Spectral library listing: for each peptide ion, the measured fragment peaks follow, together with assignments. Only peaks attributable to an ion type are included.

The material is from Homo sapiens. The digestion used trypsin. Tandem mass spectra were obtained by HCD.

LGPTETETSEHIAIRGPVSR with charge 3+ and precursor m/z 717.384
110.07 242 imm. H
127.09 184 int GP-CO
143.12 161 a2
155.08 227 int GP
171.11 322 b2
175.12 186 y1
181.10 127 int PT-H2O
185.13 89 int IA
199.11 201 int PT
238.12 125 int GPT-H2O
256.13 120 int GPT
328.15 86 int PTE
428.27 88 y8++
553.34 154 y10++
660.68 999 y18+++
679.69 352 y19+++
711.39 133 parent-H2O+++
711.90 344 y13++
712.40 366 y13++ iso1
776.42 430 y14++
826.94 945 y15++
882.47 128 y16-H2O++
882.96 129 y16-NH3++
891.47 585 y16++
932.99 111 y17-H2O++
941.99 592 y17++
990.51 182 y18++
1019.03 136 y19++
Confidence: confident, 99%

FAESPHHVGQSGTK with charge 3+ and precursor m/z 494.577
102.06 30 imm. E
110.07 925 imm. H
120.08 999 imm. F
129.10 39 y1-H2O
191.12 281 a2
219.11 151 b2
235.12 44 int PH
247.13 30 int HH-CO
275.13 176 int HH
392.21 36 y4
407.21 35 y8++
475.75 92 y9++
524.27 154 y10++
567.79 90 y11++
577.29 110 y6
617.78 158 b12++
623.30 267 y12-H2O++
632.31 410 y12++
667.83 310 y13++
676.36 40 y7
813.42 140 y8
950.48 28 y9
Confidence: confident, 99%

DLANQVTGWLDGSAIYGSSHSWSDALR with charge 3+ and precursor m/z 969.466
201.12 583 a2
229.12 570 b2
243.11 313 int NQ
288.20 66 y2
300.16 254 b3
314.15 205 int ANQ
331.12 89 int DGSA
342.18 121 int NQV
345.16 195 int TGW
359.24 415 y3
396.19 81 b4-H2O
413.22 76 int ANQV
414.20 203 b4
458.24 62 int TGWL
474.27 76 y4
525.23 192 b5-NH3
542.26 265 b5
561.30 221 y5
573.27 65 y10++
624.30 136 b6-NH3
641.32 134 b6
683.31 131 y12++
725.35 76 b7-NH3
747.38 186 y6
834.41 377 y7
847.40 155 y16++
904.92 111 y17++
961.46 151 y18++
971.47 244 y8
1054.50 65 y19++
1058.51 238 y9
1083.01 107 y20++
1133.53 211 y21++
1145.54 211 y10
1202.56 811 y11
1347.60 60 y12-H2O
1365.62 999 y12
1478.70 351 y13
1549.75 206 y14
1636.78 79 y15
1693.80 191 y16
1808.82 180 y17
1921.91 65 y18
Confidence: confident, 99%

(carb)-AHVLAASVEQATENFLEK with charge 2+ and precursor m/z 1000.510
110.07 133 imm. H
120.08 22 imm. F
129.10 23 y1-H2O
130.09 18 y1-NH3
147.11 37 y1
209.14 40 int HV-CO
224.11 62 a2
237.13 49 int HV
252.11 999 b2
258.14 54 y2-H2O
262.12 23 int NF
276.16 44 y2
323.18 121 a3
345.14 18 int TEN
350.22 21 int HVL
351.18 673 b3
375.20 17 int NFL
389.24 53 y3
391.16 16 int ENF
421.26 53 int HVLA
436.27 19 a4
464.26 297 b4
492.21 16 int TENF
535.30 202 b5
606.34 86 b6
650.35 98 y5
675.36 51 b7-H2O
693.37 31 b7
774.43 39 b8-H2O
779.39 51 y6
880.44 77 y7
921.48 24 b9
951.48 52 y8
1049.54 16 b10
1062.51 27 y9-NH3
1079.54 37 y9
1190.57 17 y10-H2O
1208.58 67 y10
1307.65 34 y11
1350.67 15 b13
1377.66 18 y12-NH3
1394.68 75 y12
1465.72 67 y13
1536.75 70 y14
1649.84 64 y15
1748.90 22 y16
Confidence: confident, 99%

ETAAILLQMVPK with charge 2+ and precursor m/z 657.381
101.07 51 imm. Q
129.10 188 y1-H2O
130.09 50 y1-NH3
147.11 222 y1
197.13 123 int VP
199.18 94 int IL-CO
203.10 137 a2
213.09 317 b2-H2O
226.15 128 y2-H2O
227.18 111 int IL
231.10 115 b2
244.13 50 int TAA
244.17 999 y2
256.17 91 int AAI
284.12 520 b3-H2O
302.13 238 b3
343.23 155 y3
355.16 515 b4-H2O
355.23 143 int LLQ
359.17 84 int QMV
373.17 283 b4
468.25 223 b5-H2O
472.26 144 int LQMV
581.33 104 b6-H2O
599.34 94 b6
602.33 150 y5
715.42 335 y6
828.50 642 y7
941.58 329 y8
1012.63 187 y9
1083.65 161 y10
Confidence: confident, 99%